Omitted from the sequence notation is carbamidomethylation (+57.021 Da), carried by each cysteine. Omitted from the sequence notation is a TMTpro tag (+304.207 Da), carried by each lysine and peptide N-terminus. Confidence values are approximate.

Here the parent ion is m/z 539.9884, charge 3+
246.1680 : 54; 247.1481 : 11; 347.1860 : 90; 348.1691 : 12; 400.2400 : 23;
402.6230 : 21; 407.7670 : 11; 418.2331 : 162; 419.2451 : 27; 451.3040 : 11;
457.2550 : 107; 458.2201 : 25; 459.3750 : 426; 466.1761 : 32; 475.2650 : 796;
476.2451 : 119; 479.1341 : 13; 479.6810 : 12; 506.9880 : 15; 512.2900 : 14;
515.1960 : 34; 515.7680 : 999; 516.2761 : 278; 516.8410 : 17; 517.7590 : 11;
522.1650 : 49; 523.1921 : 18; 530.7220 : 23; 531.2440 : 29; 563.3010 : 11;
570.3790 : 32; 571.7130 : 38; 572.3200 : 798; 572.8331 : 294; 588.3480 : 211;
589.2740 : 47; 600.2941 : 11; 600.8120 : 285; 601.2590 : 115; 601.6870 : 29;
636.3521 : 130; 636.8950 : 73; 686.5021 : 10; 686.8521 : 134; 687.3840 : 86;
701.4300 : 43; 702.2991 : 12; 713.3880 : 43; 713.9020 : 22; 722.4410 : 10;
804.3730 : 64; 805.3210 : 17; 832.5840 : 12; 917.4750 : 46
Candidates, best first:
1. ADLAELLLGATAR (prob. 0.90)
Theoretical neutral mass: 1616.9422 Da | Mass error: +0.7 ppm | Matched intensity: 22% | Bond coverage: 5 of 12 | Source protein: NTP pyrophosphohydrolase including oxidative damage repair enzyme (KY5_6768c, A0A291QJV1) | Taxon: Streptomyces formicae
What each peak is:
400.2400  y4-H2O
407.7670  y8++
418.2331  y4
457.2550  y5-H2O
475.2650  y5
588.3480  y6
701.4300  y7

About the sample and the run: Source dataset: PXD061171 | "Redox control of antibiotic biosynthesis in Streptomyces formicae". Organism of origin: Streptomyces formicae. Protein cleavage by trypsin. The peptide ions were fragmented by CID; the mass spectrometer was Orbitrap Eclipse.